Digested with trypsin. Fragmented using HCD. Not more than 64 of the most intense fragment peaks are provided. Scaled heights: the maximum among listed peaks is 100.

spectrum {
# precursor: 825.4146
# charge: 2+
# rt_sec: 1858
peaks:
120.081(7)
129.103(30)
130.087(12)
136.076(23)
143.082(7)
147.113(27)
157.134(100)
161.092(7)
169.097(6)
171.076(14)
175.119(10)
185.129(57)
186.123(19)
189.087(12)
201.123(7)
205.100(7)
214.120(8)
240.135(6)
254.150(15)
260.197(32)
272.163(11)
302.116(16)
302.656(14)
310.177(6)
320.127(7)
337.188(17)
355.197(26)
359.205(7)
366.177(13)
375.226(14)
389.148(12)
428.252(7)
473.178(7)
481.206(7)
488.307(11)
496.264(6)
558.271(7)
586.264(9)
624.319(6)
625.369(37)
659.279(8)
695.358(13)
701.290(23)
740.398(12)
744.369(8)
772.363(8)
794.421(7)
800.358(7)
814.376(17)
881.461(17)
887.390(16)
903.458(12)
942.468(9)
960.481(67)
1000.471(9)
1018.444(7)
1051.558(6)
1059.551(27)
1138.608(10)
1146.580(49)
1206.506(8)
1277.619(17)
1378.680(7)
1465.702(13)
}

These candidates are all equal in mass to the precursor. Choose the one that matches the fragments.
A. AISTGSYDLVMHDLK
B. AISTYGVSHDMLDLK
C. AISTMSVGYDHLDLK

Option C.

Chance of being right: 0.99
Peak assignments: a2 157.134, y8 960.481, b2 185.129, y10 1146.580, y5 625.369, y2 260.197, y1-H2O 129.103, y9 1059.551, y1 147.113, b4-H2O 355.197, immonium Y 136.076, y11 1277.619, int. STM-H2O 302.116, b3-H2O 254.150, int. ST-H2O 171.076, y3 375.226, y13 1465.702, int. DHL 366.177, int. ST 189.087, y6 740.398, y1-NH3 130.087, y7 903.458, b3 272.163, y4 488.307, y8-H2O 942.468, y12 1378.680, int. IS 201.123, int. STM 320.127, int. GYDH 473.178, int. DHLD 481.206, int. ST-CO 161.092